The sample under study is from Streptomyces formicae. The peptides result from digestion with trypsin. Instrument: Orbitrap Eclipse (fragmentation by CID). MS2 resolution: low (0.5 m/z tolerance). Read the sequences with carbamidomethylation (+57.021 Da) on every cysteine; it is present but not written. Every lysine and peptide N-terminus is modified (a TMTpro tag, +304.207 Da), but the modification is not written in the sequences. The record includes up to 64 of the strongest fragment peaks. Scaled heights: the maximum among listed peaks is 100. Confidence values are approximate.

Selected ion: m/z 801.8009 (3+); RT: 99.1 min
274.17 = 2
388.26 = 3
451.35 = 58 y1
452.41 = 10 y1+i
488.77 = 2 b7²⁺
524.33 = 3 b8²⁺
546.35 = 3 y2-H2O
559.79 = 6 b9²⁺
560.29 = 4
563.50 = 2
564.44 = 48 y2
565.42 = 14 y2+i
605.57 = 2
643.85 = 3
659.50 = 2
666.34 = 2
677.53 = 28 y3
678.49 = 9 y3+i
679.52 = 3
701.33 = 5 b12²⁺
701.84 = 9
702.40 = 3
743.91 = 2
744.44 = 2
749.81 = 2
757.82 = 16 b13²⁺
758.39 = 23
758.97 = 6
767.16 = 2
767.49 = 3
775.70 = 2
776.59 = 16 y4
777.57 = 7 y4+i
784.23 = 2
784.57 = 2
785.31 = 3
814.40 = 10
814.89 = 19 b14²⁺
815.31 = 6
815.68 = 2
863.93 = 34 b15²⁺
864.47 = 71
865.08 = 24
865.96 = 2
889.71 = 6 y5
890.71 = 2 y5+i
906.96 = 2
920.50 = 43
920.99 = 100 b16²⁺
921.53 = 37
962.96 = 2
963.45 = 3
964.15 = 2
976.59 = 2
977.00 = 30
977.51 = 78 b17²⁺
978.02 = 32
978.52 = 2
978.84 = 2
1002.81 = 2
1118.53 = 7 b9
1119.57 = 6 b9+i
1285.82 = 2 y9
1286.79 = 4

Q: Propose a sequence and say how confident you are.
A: HSGEFGGAAPDALLVLLK
Estimated probability: 99%

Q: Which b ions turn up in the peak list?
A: b7, b8, b9, b12, b13, b14, b15, b16 and b17.

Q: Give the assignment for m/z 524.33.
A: Peak m/z 524.33 -> b8²⁺: the first 8 residues (HSGEFGGA), charge 2+.

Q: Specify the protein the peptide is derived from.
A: N-acyl-L-amino acid amidohydrolase (KY5_1941c, A0A291Q5G9), residues 210 to 227.

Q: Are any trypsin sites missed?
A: Missed cleavages: none.